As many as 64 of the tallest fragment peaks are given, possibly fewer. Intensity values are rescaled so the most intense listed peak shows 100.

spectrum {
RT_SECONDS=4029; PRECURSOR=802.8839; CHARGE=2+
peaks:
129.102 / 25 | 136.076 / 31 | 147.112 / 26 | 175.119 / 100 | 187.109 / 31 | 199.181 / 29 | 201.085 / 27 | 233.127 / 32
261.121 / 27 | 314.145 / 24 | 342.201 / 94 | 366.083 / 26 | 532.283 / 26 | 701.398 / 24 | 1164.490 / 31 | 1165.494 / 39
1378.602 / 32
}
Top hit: ILDVAEDMADTQQR [fairly high, 90%]
Modifications: none
Molecular formula: C65H109N19O26S
Calculated mass: 1603.7512 Da
Share of listed intensity explained: 61%
Bond coverage: 5 of 13
Order not shown by the fragments: A5-D10, T11-Q13
Peak identities:
m/z 175.119: y1
m/z 532.283: y4
m/z 1164.490: y10
m/z 1378.602: y12
m/z 342.201: b3
m/z 199.181: a2
m/z 201.085: int(AE)
m/z 1165.494: y10 iso1

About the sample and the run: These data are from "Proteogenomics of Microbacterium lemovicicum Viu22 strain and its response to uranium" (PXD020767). Species: Microbacterium sp. LEw-1055. Proteins separated by SDS-PAGE, bands sliced and digested with trypsin; peptides analysed by nanoLC-MS/MS on a Q Exactive HF with a 180-min gradient. Experimental condition: strain: Viu22. enzyme=trypsin. The peptides were measured on Q Exactive HF.